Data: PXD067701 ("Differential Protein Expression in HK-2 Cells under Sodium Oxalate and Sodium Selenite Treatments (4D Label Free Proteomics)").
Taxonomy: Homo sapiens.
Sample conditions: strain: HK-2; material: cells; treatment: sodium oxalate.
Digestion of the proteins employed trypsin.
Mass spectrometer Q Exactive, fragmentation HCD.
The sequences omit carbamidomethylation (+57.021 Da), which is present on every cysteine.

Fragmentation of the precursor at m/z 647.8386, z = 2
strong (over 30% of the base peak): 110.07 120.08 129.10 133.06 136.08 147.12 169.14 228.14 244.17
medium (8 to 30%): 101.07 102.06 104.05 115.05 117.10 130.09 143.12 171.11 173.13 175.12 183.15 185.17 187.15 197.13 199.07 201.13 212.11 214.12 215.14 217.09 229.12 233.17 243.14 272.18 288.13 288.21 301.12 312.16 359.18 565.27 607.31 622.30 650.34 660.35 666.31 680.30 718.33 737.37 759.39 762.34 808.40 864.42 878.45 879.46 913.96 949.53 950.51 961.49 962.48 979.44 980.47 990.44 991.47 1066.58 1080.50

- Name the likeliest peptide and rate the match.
  IGYPNFIMDPK
Posterior probability: 99%
Lower-ranked matches: none found

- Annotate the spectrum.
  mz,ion
104.05,M immonium
120.08,F immonium
129.10,y1-H2O
130.09,y1-NH3
136.08,Y immonium
143.12,a2
147.12,y1
171.11,b2
244.17,y2
864.42,y7
961.49,y8

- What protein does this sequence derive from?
  Endothelin-converting enzyme 1 (ECE1, P42892), residues 504 to 514.

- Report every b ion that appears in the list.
  b2.